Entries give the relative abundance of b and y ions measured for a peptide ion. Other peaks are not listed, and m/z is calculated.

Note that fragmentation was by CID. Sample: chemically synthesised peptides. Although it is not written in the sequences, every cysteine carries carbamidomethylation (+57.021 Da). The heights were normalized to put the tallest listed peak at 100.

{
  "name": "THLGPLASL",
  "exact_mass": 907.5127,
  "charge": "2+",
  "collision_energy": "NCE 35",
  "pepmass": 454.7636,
  "masses": [132.102, 205.113, 219.134, 239.114, 290.171, 310.182, 345.700, 352.198, 389.216, 403.255, 404.240, 409.219, 500.308, 506.272, 557.329, 619.356, 670.413, 690.393, 777.425, 807.472],
  "heights": [6, 1, 62, 5, 12, 1, 7, 6, 53, 1, 1, 4, 3, 1, 4, 32, 5, 100, 52, 1],
  "ion": ["y1", "b4++", "y2", "b2", "y3", "b6++", "b7++", "b3", "b8++", "y4", "y8++", "b4", "y5", "b5", "y6", "b6", "y7", "b7", "b8", "y8"]
}

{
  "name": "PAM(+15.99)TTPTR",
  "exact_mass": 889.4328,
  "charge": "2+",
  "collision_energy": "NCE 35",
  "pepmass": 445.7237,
  "masses": [169.097, 175.119, 276.167, 316.133, 361.679, 373.219, 417.180, 474.267, 518.228, 575.315, 615.281, 716.328, 722.350, 793.387],
  "heights": [38, 12, 9, 39, 11, 59, 29, 48, 18, 100, 1, 5, 93, 42],
  "ion": ["b2", "y1", "y2", "b3", "y6++", "y3", "b4", "y4", "b5", "y5", "b6", "b7", "y6", "y7"]
}

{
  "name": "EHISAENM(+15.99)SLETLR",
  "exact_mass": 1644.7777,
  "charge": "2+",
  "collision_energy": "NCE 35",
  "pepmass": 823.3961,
  "masses": [267.109, 288.203, 380.193, 389.251, 391.177, 433.226, 467.225, 490.247, 508.211, 518.293, 538.262, 590.287, 629.274, 631.377, 667.305, 690.345, 718.409, 736.340, 758.875, 781.348, 865.445, 928.383, 979.488, 1015.415, 1108.530, 1128.499, 1179.567, 1257.542, 1266.599, 1358.589, 1379.683, 1471.673],
  "heights": [26, 6, 44, 27, 1, 1, 7, 3, 2, 36, 7, 2, 1, 11, 20, 11, 27, 1, 23, 15, 17, 11, 49, 3, 48, 11, 39, 10, 100, 3, 54, 9],
  "ion": ["b2", "y2", "b3", "y3", "b7++", "y7++", "b4", "y8++", "b9++", "y4", "b5", "y10++", "b11++", "y5", "b6", "y12++", "y6", "b13++", "y13++", "b7", "y7", "b8", "y8", "b9", "y9", "b10", "y10", "b11", "y11", "b12", "y12", "b13"]
}

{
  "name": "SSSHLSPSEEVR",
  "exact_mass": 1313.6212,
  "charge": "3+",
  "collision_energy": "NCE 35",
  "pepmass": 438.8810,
  "masses": [137.597, 175.071, 175.119, 200.085, 202.119, 256.627, 262.103, 266.640, 274.187, 300.143, 310.156, 348.669, 358.682, 392.185, 399.162, 402.198, 403.230, 456.707, 458.740, 512.246, 521.228, 527.270, 532.273, 570.762, 570.786, 599.278, 614.302, 619.305, 696.331, 716.357, 783.363, 803.389, 912.406, 916.473, 1041.448],
  "heights": [1, 12, 12, 1, 1, 1, 1, 3, 18, 14, 1, 13, 100, 34, 4, 6, 32, 10, 2, 17, 7, 1, 34, 20, 20, 53, 5, 20, 2, 13, 4, 1, 1, 1, 1],
  "ion": ["y2++", "b2", "y1", "b4++", "y3++", "b5++", "b3", "y4++", "y2", "b6++", "y5++", "b7++", "y6++", "b8++", "b4", "y7++", "y3", "b9++", "y8++", "b5", "b10++", "y9++", "y4", "b11++", "y10++", "b6", "y11++", "y5", "b7", "y6", "b8", "y7", "b9", "y8", "b10"]
}

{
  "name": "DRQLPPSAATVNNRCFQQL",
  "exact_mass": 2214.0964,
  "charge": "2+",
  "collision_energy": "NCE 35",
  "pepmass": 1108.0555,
  "masses": [388.219, 400.194, 513.278, 519.272, 535.287, 568.807, 610.331, 640.314, 695.318, 707.383, 711.351, 760.900, 794.416, 803.394, 840.915, 851.920, 865.453, 908.462, 914.450, 936.490, 965.462, 972.491, 978.479, 1037.537, 1042.508, 1050.542, 1079.505, 1136.606, 1178.573, 1250.649, 1279.621, 1350.658, 1364.692, 1421.695, 1508.727, 1520.793, 1605.780, 1680.823, 1702.833, 1815.917, 1827.892, 1943.976, 1955.950],
  "heights": [1, 1, 3, 1, 1, 1, 1, 1, 2, 1, 1, 1, 6, 1, 1, 8, 1, 1, 1, 2, 2, 1, 3, 1, 17, 100, 4, 1, 1, 1, 2, 2, 1, 3, 1, 1, 2, 1, 7, 1, 1, 1, 1],
  "ion": ["y3", "b3", "b4", "b10++", "y4", "b11++", "b5", "y10++", "y5", "b6", "y12++", "b14++", "b7", "y14++", "b15++", "y15++", "b8", "y16++", "b16++", "b9", "y7", "y17++", "b17++", "b10", "b18++", "y18++", "y8", "b11", "y9", "b12", "y10", "y11", "b13", "y12", "y13", "b14", "y14", "b15", "y15", "y16", "b16", "y17", "b17"]
}

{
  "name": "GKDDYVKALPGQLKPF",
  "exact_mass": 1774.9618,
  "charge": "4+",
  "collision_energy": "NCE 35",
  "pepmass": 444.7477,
  "masses": [166.086, 186.124, 196.121, 252.663, 263.139, 269.473, 290.124, 301.151, 316.692, 339.658, 345.203, 363.198, 366.894, 382.205, 391.234, 393.729, 403.706, 416.178, 424.891, 439.224, 450.271, 454.271, 462.586, 495.766, 504.318, 505.284, 530.956, 537.635, 544.293, 549.837, 572.803, 573.654, 579.241, 599.371, 632.377, 636.833, 678.309, 680.903, 689.398, 693.375, 738.417, 757.422, 786.451, 806.404, 877.441, 899.535, 990.525, 1144.600],
  "heights": [9, 2, 1, 10, 9, 1, 2, 1, 17, 8, 1, 20, 2, 28, 20, 5, 4, 16, 100, 1, 1, 1, 5, 77, 85, 32, 8, 26, 8, 4, 49, 43, 3, 1, 9, 44, 31, 1, 5, 4, 1, 1, 1, 1, 1, 1, 1, 1],
  "ion": ["y1", "b2", "y3++", "y4++", "y2", "b7+++", "b5++", "b3", "y5++", "b6++", "y6++", "b10+++", "y10+++", "b11+++", "y3", "y7++", "b7++", "b4", "b12+++", "b8++", "y8++", "y12+++", "b13+++", "b9++", "y4", "b14+++", "y14+++", "b15+++", "b10++", "y10++", "b11++", "y15+++", "b5", "y11++", "y5", "b12++", "b6", "y12++", "y6", "b13++", "y13++", "b14++", "y7", "b7", "b8", "y8", "b9", "b11"]
}

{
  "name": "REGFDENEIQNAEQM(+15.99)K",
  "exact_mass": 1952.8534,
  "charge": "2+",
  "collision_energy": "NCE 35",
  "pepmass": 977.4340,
  "masses": [286.151, 294.148, 343.172, 422.207, 489.202, 489.240, 490.241, 545.744, 551.249, 605.268, 609.773, 622.286, 666.794, 675.304, 702.313, 732.817, 734.310, 736.329, 766.834, 806.351, 830.864, 848.353, 864.388, 899.383, 904.381, 977.396, 977.472, 1090.480, 1106.515, 1218.539, 1220.558, 1332.582, 1349.600, 1403.619, 1464.627, 1532.661, 1611.696, 1660.720, 1668.717, 1797.760, 1807.755],
  "heights": [3, 3, 1, 4, 1, 1, 6, 2, 6, 100, 1, 7, 2, 1, 9, 1, 25, 15, 6, 1, 14, 29, 18, 2, 10, 3, 3, 66, 5, 57, 14, 34, 45, 35, 3, 65, 1, 34, 7, 1, 3],
  "ion": ["b2", "y2", "b3", "y3", "b8++", "y8++", "b4", "b9++", "y4", "b5", "b10++", "y5", "b11++", "y11++", "b12++", "y12++", "b6", "y6", "b13++", "y13++", "b14++", "b7", "y7", "y15++", "b15++", "b8", "y8", "b9", "y9", "b10", "y10", "b11", "y11", "b12", "y12", "b13", "y13", "b14", "y14", "y15", "b15"]
}

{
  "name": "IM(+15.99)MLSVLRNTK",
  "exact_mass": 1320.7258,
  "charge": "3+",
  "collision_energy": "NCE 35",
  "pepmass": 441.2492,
  "masses": [147.113, 181.605, 248.160, 261.127, 316.198, 362.203, 365.732, 392.167, 409.248, 465.790, 480.772, 505.251, 518.305, 531.310, 537.794, 588.317, 592.283, 604.828, 631.389, 691.352, 730.457, 817.489, 930.573],
  "heights": [1, 1, 1, 9, 1, 1, 1, 3, 7, 13, 1, 1, 1, 100, 1, 1, 1, 77, 1, 1, 1, 2, 1],
  "ion": ["y1", "y3++", "y2", "b2", "y5++", "y3", "y6++", "b3", "y7++", "y8++", "b8++", "b4", "y4", "y9++", "b9++", "b10++", "b5", "y10++", "y5", "b6", "y6", "y7", "y8"]
}

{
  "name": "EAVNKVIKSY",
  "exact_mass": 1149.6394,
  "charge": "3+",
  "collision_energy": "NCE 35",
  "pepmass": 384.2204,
  "masses": [182.081, 199.108, 201.087, 255.650, 269.113, 300.155, 305.184, 321.184, 369.231, 377.727, 397.208, 414.198, 426.253, 475.787, 485.290, 510.292, 511.306, 542.293, 609.361, 641.362, 737.456, 851.499],
  "heights": [2, 1, 1, 6, 1, 1, 7, 1, 24, 1, 12, 1, 68, 9, 1, 100, 25, 1, 3, 1, 1, 1],
  "ion": ["y1", "y3++", "b2", "y4++", "y2", "b3", "y5++", "b6++", "y6++", "b7++", "y3", "b4", "y7++", "y8++", "b9++", "y4", "y9++", "b5", "y5", "b6", "y6", "y7"]
}

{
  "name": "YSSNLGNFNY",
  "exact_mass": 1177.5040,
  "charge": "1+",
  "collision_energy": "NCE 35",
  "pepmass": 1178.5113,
  "masses": [338.135, 443.193, 452.178, 557.235, 565.262, 614.257, 622.283, 727.341, 736.326, 841.384, 883.394, 928.416, 997.437, 1015.448],
  "heights": [1, 7, 9, 6, 16, 19, 8, 39, 19, 16, 55, 42, 72, 100],
  "ion": ["b3", "y3", "b4", "y4", "b5", "y5", "b6", "y6", "b7", "y7", "b8", "y8", "b9", "y9"]
}

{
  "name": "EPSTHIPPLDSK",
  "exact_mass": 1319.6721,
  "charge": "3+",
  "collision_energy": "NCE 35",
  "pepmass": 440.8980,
  "masses": [147.113, 175.090, 227.103, 234.145, 280.158, 314.135, 328.684, 333.166, 349.172, 381.693, 385.226, 415.182, 453.756, 462.256, 504.280, 544.275, 547.796, 552.241, 559.309, 587.791, 596.322, 656.361, 665.325, 769.445, 859.431],
  "heights": [1, 1, 1, 23, 5, 1, 100, 2, 9, 1, 5, 5, 7, 13, 16, 6, 57, 1, 98, 1, 1, 48, 2, 1, 1],
  "ion": ["y1", "y3++", "b2", "y2", "y5++", "b3", "y6++", "b6++", "y3", "b7++", "y7++", "b4", "y8++", "y4", "y9++", "b10++", "y10++", "b5", "y5", "b11++", "y11++", "y6", "b6", "y7", "b8"]
}

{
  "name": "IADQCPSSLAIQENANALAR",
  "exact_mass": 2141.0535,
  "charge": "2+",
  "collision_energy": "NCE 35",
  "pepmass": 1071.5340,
  "masses": [359.240, 428.214, 430.277, 544.320, 550.296, 588.245, 615.357, 642.357, 685.297, 729.389, 729.400, 772.329, 777.915, 857.931, 858.443, 859.361, 921.960, 972.445, 979.473, 986.501, 1014.992, 1043.483, 1099.585, 1156.567, 1170.623, 1283.707, 1284.625, 1370.739, 1413.668, 1457.771, 1527.711, 1554.823, 1598.748, 1712.791, 1714.854, 1783.828, 1842.913, 1896.912, 1957.940, 1967.949],
  "heights": [6, 2, 7, 14, 1, 14, 11, 2, 2, 33, 33, 5, 7, 9, 51, 28, 16, 27, 19, 100, 5, 23, 54, 31, 79, 18, 28, 14, 9, 3, 4, 80, 8, 4, 13, 6, 1, 5, 1, 7],
  "ion": ["y3", "b4", "y4", "y5", "y10++", "b5", "y6", "y12++", "b6", "y14++", "y7", "b7", "y15++", "y16++", "y8", "b8", "y17++", "b9", "y18++", "y9", "y19++", "b10", "y10", "b11", "y11", "y12", "b12", "y13", "b13", "y14", "b14", "y15", "b15", "b16", "y16", "b17", "y17", "b18", "y18", "b19"]
}

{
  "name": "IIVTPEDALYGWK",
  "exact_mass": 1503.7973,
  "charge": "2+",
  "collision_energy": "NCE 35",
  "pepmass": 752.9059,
  "masses": [227.175, 326.244, 333.192, 369.203, 390.214, 427.292, 491.237, 524.344, 539.764, 553.277, 590.288, 639.822, 653.387, 666.361, 696.364, 737.398, 768.414, 839.451, 852.425, 952.535, 981.468, 1078.520, 1115.598, 1172.620, 1179.568, 1278.636, 1358.699, 1391.721],
  "heights": [8, 11, 1, 1, 4, 17, 1, 5, 29, 5, 9, 12, 1, 2, 3, 3, 1, 1, 2, 3, 2, 100, 3, 1, 49, 54, 5, 1],
  "ion": ["b2", "b3", "y2", "y6++", "y3", "b4", "y8++", "b5", "y9++", "y4", "y10++", "y11++", "b6", "y5", "y12++", "y6", "b7", "b8", "y7", "b9", "y8", "y9", "b10", "b11", "y10", "y11", "b12", "y12"]
}